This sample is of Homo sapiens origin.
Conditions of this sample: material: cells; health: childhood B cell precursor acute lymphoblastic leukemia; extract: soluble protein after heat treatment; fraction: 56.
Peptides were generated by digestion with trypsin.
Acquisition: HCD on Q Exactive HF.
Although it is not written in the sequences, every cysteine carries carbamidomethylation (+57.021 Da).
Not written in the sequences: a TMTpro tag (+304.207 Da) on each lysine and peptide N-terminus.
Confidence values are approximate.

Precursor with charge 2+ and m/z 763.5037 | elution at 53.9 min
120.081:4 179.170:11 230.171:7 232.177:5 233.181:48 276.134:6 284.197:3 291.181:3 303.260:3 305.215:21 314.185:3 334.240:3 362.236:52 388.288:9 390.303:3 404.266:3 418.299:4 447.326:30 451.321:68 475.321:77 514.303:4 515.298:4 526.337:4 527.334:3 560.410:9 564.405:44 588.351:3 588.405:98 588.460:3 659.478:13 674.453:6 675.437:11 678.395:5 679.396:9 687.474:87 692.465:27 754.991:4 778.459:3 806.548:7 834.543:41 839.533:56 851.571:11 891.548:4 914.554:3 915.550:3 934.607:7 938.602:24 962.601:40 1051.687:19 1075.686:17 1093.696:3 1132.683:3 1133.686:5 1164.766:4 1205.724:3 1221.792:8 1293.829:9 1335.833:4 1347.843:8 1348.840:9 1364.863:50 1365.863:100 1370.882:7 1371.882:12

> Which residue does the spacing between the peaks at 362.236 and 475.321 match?
The step is 113.085; leucine or isoleucine (L/I) has residue mass 113.084 and matches it.

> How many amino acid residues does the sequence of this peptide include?
Length: 8 residues.

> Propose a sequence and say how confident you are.
1. GILVFQLK 99%

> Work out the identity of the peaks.
120.081: Imm-F | 276.134: internal FQ | 305.215: tag ion | 334.240: a1 | 362.236: b1 | 447.326: a2 | 451.321: y1 | 475.321: b2 | 560.410: a3 | 564.405: y2 | 588.405: b3 | 659.478: a4 | 674.453: y3-H2O | 675.437: y3-NH3 | 687.474: b4 | 692.465: y3 | 754.991: parent-NH3++ | 806.548: a5 | 834.543: b5 | 839.533: y4 | 934.607: a6 | 938.602: y5 | 962.601: b6 | 1051.687: y6 | 1075.686: b7 | 1164.766: y7

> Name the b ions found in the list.
b1, b2, b3, b4, b5, b6 and b7.

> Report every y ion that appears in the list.
y1, y2, y3, y4, y5, y6 and y7.

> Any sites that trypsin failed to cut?
None were missed.

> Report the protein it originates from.
Afadin (AFDN, P55196), residues 337 to 344.